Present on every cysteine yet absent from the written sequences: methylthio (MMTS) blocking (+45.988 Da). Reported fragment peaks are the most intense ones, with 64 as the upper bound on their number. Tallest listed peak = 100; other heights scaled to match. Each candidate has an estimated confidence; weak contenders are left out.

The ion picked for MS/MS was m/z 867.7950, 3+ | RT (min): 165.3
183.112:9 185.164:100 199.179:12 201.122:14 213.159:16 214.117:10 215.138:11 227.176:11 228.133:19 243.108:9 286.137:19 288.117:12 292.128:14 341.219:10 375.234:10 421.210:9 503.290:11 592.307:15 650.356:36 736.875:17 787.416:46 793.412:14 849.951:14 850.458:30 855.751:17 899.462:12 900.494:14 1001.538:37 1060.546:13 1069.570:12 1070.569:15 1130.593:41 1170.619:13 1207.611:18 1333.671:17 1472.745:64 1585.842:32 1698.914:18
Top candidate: VIGDYQNILINDIETLHFQLSR
Assignment confidence: 99%
Modifications: none; Chemical formula: C117H185N31O36; Precursor error: +1.3 ppm; Cleavages seen: 12 of 21; Source protein: Probable GTPase-activating protein GYL1 (GYL1, Q04322); Protein's organism: Saccharomyces cerevisiae; Precursor neutral mass: 2600.363 Da; Order not fixed by the main ion series: V1-I2, G3-I8, N11-I13, S21-R22
Ion assignments:
183.112 9 int LS-H2O
185.164 100 a2
199.179 12 int IL-CO
201.122 14 int LS
213.159 16 b2
214.117 10 unknown
215.138 11 int TL
227.176 11 int IL
228.133 19 int NI
243.108 9 int QN
286.137 19 int IGD
288.117 12 unknown
292.128 14 int YQ
341.219 10 int NIL
375.234 10 y3
421.210 9 unknown
503.290 11 y4
592.307 15 unknown
650.356 36 y5
736.875 17 y12^2
787.416 46 y6
793.412 14 y13^2
849.951 14 y14^2
850.458 30 unknown
855.751 17 unknown
899.462 12 unknown
900.494 14 y7
1001.538 37 y8
1060.546 13 unknown
1069.570 12 unknown
1070.569 15 unknown
1130.593 41 y9
1170.619 13 b20^2
1207.611 18 unknown
1333.671 17 unknown
1472.745 64 y12
1585.842 32 y13
1698.914 18 y14

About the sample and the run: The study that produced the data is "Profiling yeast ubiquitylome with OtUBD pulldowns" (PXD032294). The sample comes from Saccharomyces cerevisiae. Recorded for this sample: material: whole cell lysate, affinity pulldown eluate; medium: YPD; time: mid-exponential phase. Digestion of the proteins employed trypsin. The mass spectrometer used for acquisition was Q Exactive.